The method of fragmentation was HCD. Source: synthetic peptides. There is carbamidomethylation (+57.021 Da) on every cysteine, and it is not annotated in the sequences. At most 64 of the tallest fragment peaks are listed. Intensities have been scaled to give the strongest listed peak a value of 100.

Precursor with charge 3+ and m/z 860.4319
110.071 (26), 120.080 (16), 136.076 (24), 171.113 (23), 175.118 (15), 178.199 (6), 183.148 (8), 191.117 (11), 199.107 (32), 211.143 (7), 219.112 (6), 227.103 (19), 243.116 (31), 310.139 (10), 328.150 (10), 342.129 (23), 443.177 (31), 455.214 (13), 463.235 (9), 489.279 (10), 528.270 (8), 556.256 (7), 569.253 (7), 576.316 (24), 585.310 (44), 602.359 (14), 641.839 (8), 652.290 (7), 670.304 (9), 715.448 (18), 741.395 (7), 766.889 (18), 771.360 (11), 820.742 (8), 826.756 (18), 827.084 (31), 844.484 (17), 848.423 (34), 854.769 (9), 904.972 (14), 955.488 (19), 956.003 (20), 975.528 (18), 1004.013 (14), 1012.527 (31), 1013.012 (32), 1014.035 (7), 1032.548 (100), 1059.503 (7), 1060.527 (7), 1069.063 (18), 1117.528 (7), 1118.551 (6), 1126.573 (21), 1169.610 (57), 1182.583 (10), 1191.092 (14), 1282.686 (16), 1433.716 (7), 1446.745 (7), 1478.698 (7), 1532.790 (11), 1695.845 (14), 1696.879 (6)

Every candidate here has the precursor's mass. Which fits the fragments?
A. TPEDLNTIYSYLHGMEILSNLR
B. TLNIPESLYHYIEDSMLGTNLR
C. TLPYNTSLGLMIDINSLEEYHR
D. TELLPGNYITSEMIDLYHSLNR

The answer is A, TPEDLNTIYSYLHGMEILSNLR. Count the b and y ions that match: 27 for A, 1 for B, 2 for C and 3 for D.

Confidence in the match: 99%
Peak identities: 110.07 Imm-H, 136.08 Imm-Y, 171.11 a2, 175.12 y1, 199.11 b2, 227.10 int(PE), 310.14 b3-H2O, 328.15 b3, 342.13 int(PED), 443.18 b4, 455.21 int(PEDL), 489.28 y4, 556.26 b5, 569.25 int(PEDLN), 585.31 y10 2+, 602.36 y5, 641.84 y11 2+, 652.29 b6-H2O, 670.30 b6, 715.45 y6, 766.89 y13 2+, 771.36 b7, 844.48 y7, 848.42 y14 2+, 854.77 p-NH3 3+, 904.97 y15 2+, 955.49 y16 2+, 975.53 y8, 1004.01 y17-NH3 2+, 1012.53 y17 2+, 1032.55 y9, 1060.53 y18-NH3 2+, 1069.06 y18 2+, 1126.57 y19 2+, 1169.61 y10, 1182.58 y20-NH3 2+, 1191.09 y20 2+, 1282.69 y11, 1532.79 y13, 1695.85 y14